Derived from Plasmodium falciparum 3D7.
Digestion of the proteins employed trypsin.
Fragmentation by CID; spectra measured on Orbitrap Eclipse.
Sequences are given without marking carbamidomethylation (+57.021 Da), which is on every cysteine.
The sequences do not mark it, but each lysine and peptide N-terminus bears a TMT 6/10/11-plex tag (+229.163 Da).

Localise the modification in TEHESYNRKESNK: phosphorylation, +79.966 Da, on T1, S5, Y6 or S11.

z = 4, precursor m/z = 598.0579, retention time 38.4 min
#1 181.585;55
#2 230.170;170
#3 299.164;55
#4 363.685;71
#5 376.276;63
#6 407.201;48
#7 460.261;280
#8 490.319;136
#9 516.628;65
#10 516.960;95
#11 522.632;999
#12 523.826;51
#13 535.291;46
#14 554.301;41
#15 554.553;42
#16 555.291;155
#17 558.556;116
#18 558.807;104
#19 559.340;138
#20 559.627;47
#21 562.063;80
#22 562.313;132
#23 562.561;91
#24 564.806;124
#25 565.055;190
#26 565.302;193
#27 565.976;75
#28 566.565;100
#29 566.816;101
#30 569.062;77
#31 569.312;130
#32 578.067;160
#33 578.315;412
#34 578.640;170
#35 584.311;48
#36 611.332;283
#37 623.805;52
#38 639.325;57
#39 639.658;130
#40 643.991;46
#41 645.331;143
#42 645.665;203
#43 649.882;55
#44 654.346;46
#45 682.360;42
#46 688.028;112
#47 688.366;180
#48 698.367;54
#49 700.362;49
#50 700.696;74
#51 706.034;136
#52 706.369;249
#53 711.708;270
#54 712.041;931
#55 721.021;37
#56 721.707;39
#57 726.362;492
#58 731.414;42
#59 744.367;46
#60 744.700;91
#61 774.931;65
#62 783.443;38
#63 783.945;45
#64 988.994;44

With the modification on S11 there is a fit to b9+++ at 535.291 and b8++ at 623.805; with it on Y6 there is not. The fragment evidence, b5++ at 407.201, b9+++ at 535.291 and b8++ at 623.805, agrees with S11 but not with S5. Localization to S11 is in line with b2 at 460.261, y9+++ at 555.291 and b4 at 726.362; localization to T1 is not. With the modification at S11, the peptide reads TEHESYNRKES[+79.9663]NK.

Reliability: high
Peak assignments:
- intact tag, 230.170
- b3++, 299.164
- b4++, 363.685
- y1, 376.276
- b5++, 407.201
- b2, 460.261
- y2, 490.319
- b9+++, 535.291
- y9+++, 555.291
- y3-H3PO4, 559.340
- b8++, 623.805
- y11+++, 643.991
- a4, 698.367
- b4, 726.362
- y9-H3PO4++, 783.443
- y9-H3PO4++ 13C, 783.945